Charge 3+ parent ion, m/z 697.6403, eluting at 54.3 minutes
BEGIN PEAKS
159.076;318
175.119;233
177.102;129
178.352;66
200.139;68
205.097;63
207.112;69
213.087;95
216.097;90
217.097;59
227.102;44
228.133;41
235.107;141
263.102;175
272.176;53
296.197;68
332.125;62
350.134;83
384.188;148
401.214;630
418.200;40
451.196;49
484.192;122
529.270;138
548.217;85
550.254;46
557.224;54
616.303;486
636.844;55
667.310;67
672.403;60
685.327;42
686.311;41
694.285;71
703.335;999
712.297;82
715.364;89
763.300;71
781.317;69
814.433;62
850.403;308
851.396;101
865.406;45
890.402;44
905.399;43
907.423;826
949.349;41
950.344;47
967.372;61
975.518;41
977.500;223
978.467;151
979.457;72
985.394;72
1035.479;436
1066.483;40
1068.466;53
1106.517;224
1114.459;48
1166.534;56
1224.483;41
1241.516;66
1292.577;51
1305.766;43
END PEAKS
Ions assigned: y1 (175.119), y3 (401.214), y4 (529.270), y5 (616.303), y6 (703.335), y7 (850.403), y8 (907.423), y9 (978.467), y10 (1035.479), y11 (1106.517), y12 (1292.577), b2 (263.102), b3 (350.134), b6 (712.297), b8 (985.394), b12 (1241.516), y3-NH3 (384.188), y6-H2O (685.327), y6-NH3 (686.311), y8-NH3 (890.402), b3-H2O (332.125), b6-H2O (694.285), b7-H2O (781.317), b8-H2O (967.372), b12-NH3 (1224.483), a2 (235.107), GF-CO internal (177.102), GF internal (205.097), NT internal (216.097), PE internal (227.102)
Peptide matches:
- FDSFNTSE[Carbamidomethyl]AGAGFSSQPER (fairly high)
Chemical formula: C89H127N25O34
Precursor error: +0.6 ppm
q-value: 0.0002
Observed mass: 2089.899 Da
Order taken from the database: F1-D2, F4-T6, P17-E18

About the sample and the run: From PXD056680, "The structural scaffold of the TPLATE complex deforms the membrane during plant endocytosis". The specimen is from Arabidopsis thaliana. Proteins were subjected to digestion with trypsin.